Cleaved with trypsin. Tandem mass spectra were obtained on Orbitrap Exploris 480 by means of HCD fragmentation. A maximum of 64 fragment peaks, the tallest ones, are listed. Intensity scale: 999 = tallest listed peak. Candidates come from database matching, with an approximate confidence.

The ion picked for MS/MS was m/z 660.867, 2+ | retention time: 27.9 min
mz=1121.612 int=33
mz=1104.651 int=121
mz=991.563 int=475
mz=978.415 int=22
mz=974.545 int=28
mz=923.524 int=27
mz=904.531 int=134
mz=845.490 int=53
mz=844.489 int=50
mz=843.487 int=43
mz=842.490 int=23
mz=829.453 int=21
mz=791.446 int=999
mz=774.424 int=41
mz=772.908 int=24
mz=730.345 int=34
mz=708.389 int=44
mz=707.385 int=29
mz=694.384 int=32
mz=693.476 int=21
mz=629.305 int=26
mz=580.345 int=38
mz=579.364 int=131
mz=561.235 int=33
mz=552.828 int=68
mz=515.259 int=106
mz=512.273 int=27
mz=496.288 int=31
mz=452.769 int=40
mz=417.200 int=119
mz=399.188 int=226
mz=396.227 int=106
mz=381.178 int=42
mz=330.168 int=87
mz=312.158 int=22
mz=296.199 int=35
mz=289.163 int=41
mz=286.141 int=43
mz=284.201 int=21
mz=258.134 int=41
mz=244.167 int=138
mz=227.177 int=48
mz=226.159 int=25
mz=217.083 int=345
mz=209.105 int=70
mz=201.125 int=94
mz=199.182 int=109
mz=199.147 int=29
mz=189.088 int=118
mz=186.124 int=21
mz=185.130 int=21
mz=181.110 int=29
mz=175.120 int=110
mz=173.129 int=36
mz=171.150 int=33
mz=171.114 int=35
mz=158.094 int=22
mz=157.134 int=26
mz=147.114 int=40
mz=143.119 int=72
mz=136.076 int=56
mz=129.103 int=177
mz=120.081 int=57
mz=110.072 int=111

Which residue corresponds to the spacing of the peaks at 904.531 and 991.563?
Subtraction gives 87.032, which matches the residue mass of serine (S) (87.032).

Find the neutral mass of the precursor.
Multiplying (m/z − 1.00728) by 2 gives a neutral mass of 1319.719 Da.

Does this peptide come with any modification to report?
No, none to report.

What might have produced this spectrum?
- SEISLPDYLKR, probability 99%

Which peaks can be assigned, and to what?
791.45 y6
991.56 y8
217.08 b2
399.19 b4-H2O
904.53 y7
579.36 y4
1104.65 y9
417.20 b4
189.09 a2
175.12 y1
396.23 y6²⁺
201.13 internal IS
330.17 b3
552.83 y9²⁺
136.08 imm Y
774.42 y6-NH3
452.77 y7²⁺
173.13 internal IS-CO
496.29 y8²⁺
974.55 y8-NH3
512.27 b5-H2O
158.09 y1-NH3
312.16 b3-H2O